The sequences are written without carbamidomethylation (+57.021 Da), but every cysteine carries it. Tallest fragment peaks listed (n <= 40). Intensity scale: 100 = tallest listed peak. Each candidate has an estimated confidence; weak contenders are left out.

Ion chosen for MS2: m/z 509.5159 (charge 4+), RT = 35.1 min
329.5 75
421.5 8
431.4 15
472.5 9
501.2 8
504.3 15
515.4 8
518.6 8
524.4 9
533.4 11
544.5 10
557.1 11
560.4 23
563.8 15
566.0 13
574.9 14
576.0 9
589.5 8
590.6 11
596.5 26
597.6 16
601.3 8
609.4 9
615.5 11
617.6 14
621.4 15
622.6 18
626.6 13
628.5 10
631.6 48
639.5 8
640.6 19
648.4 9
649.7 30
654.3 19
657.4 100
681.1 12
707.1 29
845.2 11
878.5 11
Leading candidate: SSTRESKSTTLTVPEQQR
Probability correct: 99%
Mods: none
Calculated mass: 2034.0342 Da
Precursor error: +0.2 ppm
Explained intensity: 45%
Bond coverage: 5 of 17
Order not shown by the fragments: S1-S6, K7-T12, Q16-R18
Marked peaks: y5 = 657.4; y5²⁺ = 329.5; b12-H2O²⁺ = 631.6; y4 = 560.4; b12²⁺ = 640.6; y3 = 431.4; b13-H2O²⁺ = 681.1; b10²⁺ or a5 = 533.4; b6 = 648.4; b12-H2O³⁺ = 421.5

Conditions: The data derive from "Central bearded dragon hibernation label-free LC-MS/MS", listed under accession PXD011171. Biological source: Pogona vitticeps. Proteolysis was carried out with trypsin. Data acquired on Orbitrap Fusion Lumos. The fragment scans are low resolution (about ±0.5 m/z).